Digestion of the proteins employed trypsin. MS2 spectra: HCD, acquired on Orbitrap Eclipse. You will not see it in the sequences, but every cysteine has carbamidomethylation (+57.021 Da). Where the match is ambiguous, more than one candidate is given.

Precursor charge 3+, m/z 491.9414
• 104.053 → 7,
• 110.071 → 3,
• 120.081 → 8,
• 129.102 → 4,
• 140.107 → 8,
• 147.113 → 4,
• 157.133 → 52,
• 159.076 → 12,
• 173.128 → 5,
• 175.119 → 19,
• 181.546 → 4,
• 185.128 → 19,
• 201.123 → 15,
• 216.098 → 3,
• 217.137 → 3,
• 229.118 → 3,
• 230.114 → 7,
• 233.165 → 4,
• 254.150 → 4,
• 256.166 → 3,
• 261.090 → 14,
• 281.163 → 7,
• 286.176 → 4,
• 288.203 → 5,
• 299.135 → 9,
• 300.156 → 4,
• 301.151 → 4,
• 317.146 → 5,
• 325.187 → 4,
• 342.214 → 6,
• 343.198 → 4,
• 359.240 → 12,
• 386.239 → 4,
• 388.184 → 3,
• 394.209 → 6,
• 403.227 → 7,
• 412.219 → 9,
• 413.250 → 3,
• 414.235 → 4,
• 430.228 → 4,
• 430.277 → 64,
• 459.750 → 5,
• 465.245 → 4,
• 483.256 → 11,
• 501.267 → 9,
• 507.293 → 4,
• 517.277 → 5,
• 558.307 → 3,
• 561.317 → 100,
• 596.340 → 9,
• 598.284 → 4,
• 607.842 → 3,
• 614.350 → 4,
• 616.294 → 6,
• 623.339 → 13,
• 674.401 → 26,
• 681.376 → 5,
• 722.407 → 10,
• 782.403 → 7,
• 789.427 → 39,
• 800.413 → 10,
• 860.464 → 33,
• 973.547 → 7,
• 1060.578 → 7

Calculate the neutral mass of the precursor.
Taking the proton mass 1.00728 off the m/z and then multiplying by 3 gives 1472.802 Da.

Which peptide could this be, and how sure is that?
AITGASLADIMAK(prop)R - fairly high, 90%

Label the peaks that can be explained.
561.32 (y4) | 430.28 (y3) | 157.13 (a2) | 789.43 (y6) | 860.46 (y7) | 674.40 (y5) | 185.13 (b2) | 175.12 (y1) | 201.12 (internal-SL) | 359.24 (y2) | 159.08 (internal-TG) | 483.26 (b6-H2O) | 800.41 (b9) | 501.27 (b6) | 596.34 (b7-H2O) | 973.55 (y8) | 281.16 (y4++) | 104.05 (Imm-M) | 230.11 (internal-TGA) | 1060.58 (y9) | 782.40 (b9-H2O) | 342.21 (y2-NH3) | 317.15 (internal-TGAS) | 173.13 (internal-SL-CO) | 414.24 (b5) | 614.35 (b7) | 300.16 (internal-LAD) | 386.24 (a5) | 343.20 (b4) | 325.19 (b4-H2O) | 286.18 (b3) | 413.25 (y3-NH3) | 256.17 (internal-AK(prop)) | 216.10 (internal-GAS) | 229.12 (internal-DI)

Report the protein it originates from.
Large ribosomal subunit protein eL24 (RPL24, P83731, Homo sapiens), residues 81 to 94.

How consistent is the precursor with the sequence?
Error +0.2 ppm vs. calculated m/z 491.9413.

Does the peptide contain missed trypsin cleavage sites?
None.